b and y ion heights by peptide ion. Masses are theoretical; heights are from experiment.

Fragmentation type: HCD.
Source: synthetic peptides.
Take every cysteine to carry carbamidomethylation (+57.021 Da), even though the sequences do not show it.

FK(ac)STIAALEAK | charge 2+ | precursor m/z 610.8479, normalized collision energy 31
147.113	0.040 (y1)
218.150	0.110 (y2)
318.181	0.420 (b2)
347.193	0.080 (y3)
405.213	0.110 (b3)
460.277	0.080 (y4)
531.314	0.100 (y5)
537.314	0.080 (y10^2)
602.351	0.190 (y6)
715.435	0.110 (y7)
761.419	0.010 (b7)
816.483	0.190 (y8)
903.515	1.000 (y9)
1073.620	0.060 (y10)

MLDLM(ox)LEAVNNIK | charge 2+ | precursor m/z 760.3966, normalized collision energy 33
147.113	0.130 (y1)
245.132	0.330 (b2)
260.197	0.090 (y2)
360.159	1.000 (b3)
374.240	0.120 (y3)
473.243	0.100 (b4)
488.283	0.410 (y4)
524.279	0.050 (y9^2)
580.821	0.020 (y10^2)
587.351	0.230 (y5)
620.278	0.110 (b5)
658.388	0.410 (y6)
733.362	0.030 (b6)
787.431	0.480 (y7)
862.405	0.020 (b7)
900.515	0.520 (y8)
933.442	0.020 (b8)
1032.510	0.010 (b9)
1047.550	0.230 (y9)
1160.634	0.070 (y10)
1275.661	0.150 (y11)
1388.745	0.010 (y12)

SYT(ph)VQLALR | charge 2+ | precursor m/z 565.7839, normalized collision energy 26
175.119	0.110 (y1)
251.103	0.210 (b2)
288.203	0.110 (y2)
300.695	0.040 (y5^2)
359.240	0.220 (y3)
432.117	0.170 (b3)
472.324	0.310 (y4)
600.383	1.000 (y5)
699.451	0.310 (y6)
880.465	0.250 (y7)

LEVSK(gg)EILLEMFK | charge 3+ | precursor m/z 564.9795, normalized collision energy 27
147.113	0.070 (y1)
243.134	0.720 (b2)
294.181	0.130 (y2)
334.178	0.050 (y5^2)
342.202	0.070 (b3)
390.720	0.060 (y6^2)
400.711	0.060 (b6^2)
425.222	0.170 (y3)
429.234	0.060 (b4)
447.262	0.020 (y7^2)
457.253	0.080 (b7^2)
513.795	0.030 (b8^2)
554.264	0.420 (y4)
632.852	0.110 (y9^2)
667.348	0.880 (y5)
671.372	0.130 (b5)
676.368	0.350 (y10^2)
725.902	0.660 (y11^2)
780.432	1.000 (y6)
790.424	0.170 (y12^2)
800.415	0.360 (b6)
893.516	0.240 (y7)
913.499	0.260 (b7)
1022.559	0.210 (y8)
1026.583	0.110 (b8)
1264.697	0.020 (y9)

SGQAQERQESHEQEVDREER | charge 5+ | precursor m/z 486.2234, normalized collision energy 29
145.061	0.650 (b2)
175.119	0.140 (y1)
273.119	0.150 (b3)
295.156	0.350 (y4^2)
304.162	0.250 (y2)
344.156	0.030 (b4)
352.670	0.020 (y5^2)
402.204	0.190 (y6^2)
442.873	0.340 (y10^3)
443.212	0.160 (b8^2)
466.725	0.120 (y7^2)
471.883	0.580 (y11^3)
472.215	0.470 (b5)
530.755	0.520 (y8^2)
557.584	0.030 (y13^3)
595.276	0.740 (y9^2)
609.617	0.100 (y14^3)
652.632	0.370 (y15^3)
663.805	0.290 (y10^2)
684.300	0.080 (b12^2)
695.318	0.490 (y16^3)
707.321	0.260 (y11^2)
718.997	1.000 (y17^3)
771.843	0.030 (y12^2)

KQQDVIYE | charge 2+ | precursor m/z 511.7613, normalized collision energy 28
148.060	0.420 (y1)
300.161	0.040 (b5^2)
311.124	0.830 (y2)
500.246	0.090 (b4)
599.315	0.350 (b5)
712.399	1.000 (b6)
875.462	0.220 (b7)

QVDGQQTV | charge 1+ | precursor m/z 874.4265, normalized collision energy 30
118.086	0.158 (y1)
219.134	0.132 (y2)
228.134	0.355 (b2)
343.161	0.158 (b3)
347.193	0.368 (y3)
400.183	1.000 (b4)
528.241	0.631 (b5)
656.300	0.263 (b6)
757.348	0.224 (b7)

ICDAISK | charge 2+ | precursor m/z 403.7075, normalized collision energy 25
147.113	0.060 (y1)
234.145	0.120 (y2)
274.122	0.120 (b2)
347.165	0.050 (y6^2)
347.229	0.030 (y3)
389.149	0.020 (b3)
418.266	0.070 (y4)
460.186	0.070 (b4)
533.293	0.380 (y5)
693.324	1.000 (y6)

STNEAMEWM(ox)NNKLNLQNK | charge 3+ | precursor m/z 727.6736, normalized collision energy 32
147.113	0.300 (y1)
189.087	0.500 (b2)
261.156	0.633 (y2)
303.130	0.167 (b3)
365.216	0.067 (y6^2)
389.214	0.267 (y3)
432.173	0.167 (b4)
502.298	0.233 (y4)
503.210	0.167 (b5)
616.341	0.367 (y5)
616.824	0.200 (y10^2)
709.864	0.633 (y11^2)
729.425	0.333 (y6)
774.385	0.567 (y12^2)
839.906	0.833 (y13^2)
857.520	0.067 (y7)
875.424	1.000 (y14^2)
939.945	0.267 (y15^2)
971.563	0.100 (y8)
996.967	0.367 (y16^2)
1085.606	0.267 (y9)
1232.642	0.067 (y10)

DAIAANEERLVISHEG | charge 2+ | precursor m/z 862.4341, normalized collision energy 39
187.071	1.000 (b2)
300.155	1.000 (b3)
342.141	0.670 (y3)
371.193	0.300 (b4)
429.173	0.420 (y4)
442.230	0.050 (b5)
542.257	0.130 (y5)
641.325	0.060 (y6)
685.315	0.060 (b7)
754.409	0.050 (y7)
910.510	0.140 (y8)
970.459	0.250 (b9)
1039.553	0.200 (y9)
1083.543	0.260 (b10)
1168.596	0.110 (y10)
1182.611	0.270 (b11)
1282.639	0.170 (y11)
1295.695	0.110 (b12)
1353.676	0.260 (y12)
1382.727	0.220 (b13)
1424.713	0.220 (y13)